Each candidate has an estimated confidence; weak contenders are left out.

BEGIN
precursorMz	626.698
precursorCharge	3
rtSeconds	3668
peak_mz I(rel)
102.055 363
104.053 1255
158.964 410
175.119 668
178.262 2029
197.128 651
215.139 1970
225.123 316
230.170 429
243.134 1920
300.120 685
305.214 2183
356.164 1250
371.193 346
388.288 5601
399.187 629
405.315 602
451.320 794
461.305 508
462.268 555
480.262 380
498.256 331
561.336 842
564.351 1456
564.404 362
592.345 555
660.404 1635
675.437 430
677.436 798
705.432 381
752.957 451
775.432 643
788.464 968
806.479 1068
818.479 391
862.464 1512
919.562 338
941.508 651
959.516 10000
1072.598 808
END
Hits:
  ELMK(+304.21)LPSDVVTSVR, 99%
Chemical formula: C76[13C]7H145N19[15N]2O25S; Calculated mass: 1877.0617 Da; Backbone bonds with an ion: 10 of 13; Source protein: Ornithine aminotransferase, mitochondrial (Oat, P29758); Location: 359-372; Species: Mus musculus; Precursor neutral mass: 1877.072 Da; Order taken from the database: E1-L2, T11-V13
Identified fragments: 102.055 is a1; 104.053 is immonium M; 175.119 is y1; 215.139 is a2; 225.123 is b2-H2O; 243.134 is b2; 300.120 is internal PSD; 305.214 is intact tag; 356.164 is b3-H2O; 399.187 is internal PSDV; 462.268 is y4; 480.262 is y9++; 498.256 is internal PSDVV; 561.336 is y5; 564.351 is internal MK(+304.21); 660.404 is y6; 677.436 is internal LMK(+304.21); 752.957 is y11++; 775.432 is y7; 788.464 is b4-H2O; 806.479 is b4; 818.479 is y12++; 862.464 is y8; 919.562 is b5; 941.508 is y9-H2O; 959.516 is y9; 1072.598 is y10

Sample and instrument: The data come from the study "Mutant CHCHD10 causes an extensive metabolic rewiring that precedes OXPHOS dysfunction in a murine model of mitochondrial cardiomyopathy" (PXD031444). Biological source: Mus musculus. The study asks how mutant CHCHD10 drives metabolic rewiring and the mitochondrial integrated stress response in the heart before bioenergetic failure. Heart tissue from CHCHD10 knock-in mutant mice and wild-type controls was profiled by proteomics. Experimental condition: material: heart. Digestion: trypsin. Data were collected with HCD fragmentation on Orbitrap Fusion Lumos.